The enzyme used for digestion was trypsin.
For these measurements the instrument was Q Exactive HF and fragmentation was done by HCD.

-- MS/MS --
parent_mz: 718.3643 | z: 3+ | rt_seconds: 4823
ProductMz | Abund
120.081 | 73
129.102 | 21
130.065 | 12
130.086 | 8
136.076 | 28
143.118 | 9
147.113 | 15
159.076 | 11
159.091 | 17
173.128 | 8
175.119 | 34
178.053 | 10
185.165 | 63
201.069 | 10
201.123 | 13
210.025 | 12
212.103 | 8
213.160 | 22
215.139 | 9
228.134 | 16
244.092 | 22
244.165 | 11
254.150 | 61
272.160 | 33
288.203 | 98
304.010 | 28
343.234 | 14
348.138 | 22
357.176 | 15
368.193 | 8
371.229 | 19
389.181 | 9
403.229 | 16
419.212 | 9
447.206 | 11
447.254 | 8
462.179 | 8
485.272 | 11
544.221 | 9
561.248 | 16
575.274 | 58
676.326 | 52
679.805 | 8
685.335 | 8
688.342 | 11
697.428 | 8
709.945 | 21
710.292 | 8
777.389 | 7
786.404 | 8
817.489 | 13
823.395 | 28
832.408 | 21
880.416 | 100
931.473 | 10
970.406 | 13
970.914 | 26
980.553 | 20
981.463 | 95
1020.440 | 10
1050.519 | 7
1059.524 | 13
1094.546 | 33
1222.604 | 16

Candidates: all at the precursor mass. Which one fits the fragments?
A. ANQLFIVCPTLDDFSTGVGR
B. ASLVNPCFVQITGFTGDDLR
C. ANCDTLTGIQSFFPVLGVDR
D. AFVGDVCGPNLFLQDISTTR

B, namely ASLVNPCFVQITGFTGDDLR. Number of matched b and y ions: 1 for A, 18 for B, 1 for C and 1 for D.

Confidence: very high
Explained peaks: 120.08 imm(F), 159.08 b2, 173.13 int SL-28, 175.12 y1, 185.17 int LV-28, 201.07 int PC, 201.12 int SL, 212.10 int NP, 213.16 int LV, 215.14 int IT, 228.13 int VQ, 244.17 a3, 254.15 b3-18, 272.16 b3, 288.20 y2, 343.23 a4, 348.14 int PCF, 371.23 b4, 403.23 y3, 447.21 int PCFV, 462.18 int NPCF, 485.27 b5, 575.27 y5, 676.33 y6, 685.34 b7, 823.40 y7, 832.41 b8, 880.42 y8, 931.47 b9, 981.46 y9, 1059.52 b10, 1094.55 y10, 1222.60 y11